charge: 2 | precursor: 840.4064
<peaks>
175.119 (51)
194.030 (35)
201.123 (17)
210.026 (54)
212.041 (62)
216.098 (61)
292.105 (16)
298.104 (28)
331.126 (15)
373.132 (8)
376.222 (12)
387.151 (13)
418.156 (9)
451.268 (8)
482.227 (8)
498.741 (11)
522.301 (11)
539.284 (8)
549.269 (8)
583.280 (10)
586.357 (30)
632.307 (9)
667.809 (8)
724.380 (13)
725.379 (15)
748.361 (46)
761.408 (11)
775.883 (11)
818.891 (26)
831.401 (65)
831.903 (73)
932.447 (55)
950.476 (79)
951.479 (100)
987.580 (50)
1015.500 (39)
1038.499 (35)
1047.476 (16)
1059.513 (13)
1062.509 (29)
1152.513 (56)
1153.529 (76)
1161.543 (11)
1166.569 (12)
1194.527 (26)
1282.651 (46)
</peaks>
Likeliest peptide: EVTRFDFTTTYGSR
Assignment confidence: 99%
PTMs: none; Chemical formula: C74H110N20O25; Calculated mass: 1678.7951 Da; Cleavages seen: 8 of 13; Source protein: Fibronectin (LOC106593628, A0ABM3D583); Protein positions: 701-714; Neutral mass: 1678.798 Da; Order taken from the database: V2-R4, F7-T8, Y11-S13
Fragment annotation:
y1+: 175.119
y4+: 482.227
y5+: 583.280
y8+: 932.447
y9+: 1047.476
y10+: 1194.527
y13++: 775.883
b6+: 748.361
b8++: 498.741
b9++: 549.269
a2+: 201.123
prec-H2O++: 831.401
prec-NH3++: 831.903

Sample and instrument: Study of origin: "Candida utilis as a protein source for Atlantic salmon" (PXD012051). Organism of origin: Salmo salar. Atlantic salmon were fed a fishmeal control diet or diets with soybean meal and/or Candida utilis yeast to study distal intestine responses and plasma proteome changes. Plasma from four fish per diet (fishmeal, soybean meal, soybean meal plus 200 g/kg C. utilis, fishmeal plus 200 g/kg C. utilis) was sampled after 30 days of feeding and analysed by label-free proteomics. Recorded for this sample: material: blood plasma. Proteolysis: trypsin. Instrument used: Q Exactive.